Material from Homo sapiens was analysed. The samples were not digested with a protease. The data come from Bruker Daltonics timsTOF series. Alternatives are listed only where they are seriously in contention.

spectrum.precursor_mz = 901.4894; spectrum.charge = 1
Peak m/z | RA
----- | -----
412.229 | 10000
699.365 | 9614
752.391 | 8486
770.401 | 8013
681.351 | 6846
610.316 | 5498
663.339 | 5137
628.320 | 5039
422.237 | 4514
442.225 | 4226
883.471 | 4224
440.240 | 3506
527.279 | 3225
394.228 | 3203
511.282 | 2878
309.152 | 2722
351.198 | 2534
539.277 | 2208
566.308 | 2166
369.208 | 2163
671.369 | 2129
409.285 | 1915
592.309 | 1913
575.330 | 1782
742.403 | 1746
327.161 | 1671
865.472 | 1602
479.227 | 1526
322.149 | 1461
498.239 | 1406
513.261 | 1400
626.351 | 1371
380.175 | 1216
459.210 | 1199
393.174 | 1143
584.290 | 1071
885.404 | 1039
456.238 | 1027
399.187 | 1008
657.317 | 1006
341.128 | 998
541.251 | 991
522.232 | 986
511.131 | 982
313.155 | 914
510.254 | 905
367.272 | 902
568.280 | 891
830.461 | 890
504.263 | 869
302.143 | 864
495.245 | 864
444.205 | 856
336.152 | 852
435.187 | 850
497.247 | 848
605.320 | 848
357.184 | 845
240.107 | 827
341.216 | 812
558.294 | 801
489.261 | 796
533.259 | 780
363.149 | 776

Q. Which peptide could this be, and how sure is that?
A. APASISTAAL 99%

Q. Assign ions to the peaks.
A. 699.365 is b8; 752.391 is b9-H2O; 770.401 is b9; 681.351 is b8-H2O; 610.316 is b7-H2O; 628.320 is b7; 422.237 is b5-H2O; 883.471 is precursor-H2O; 440.240 is b5; 527.279 is b6; 369.208 is internal-PASI; 671.369 is a8; 575.330 is y6; 742.403 is a9; 327.161 is b4; 456.238 is internal-PASIS; 830.461 is y9

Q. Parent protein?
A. Zinc finger protein 438 (ZNF438, Q7Z4V0), residues 185 to 194.

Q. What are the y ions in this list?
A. y6 and y9.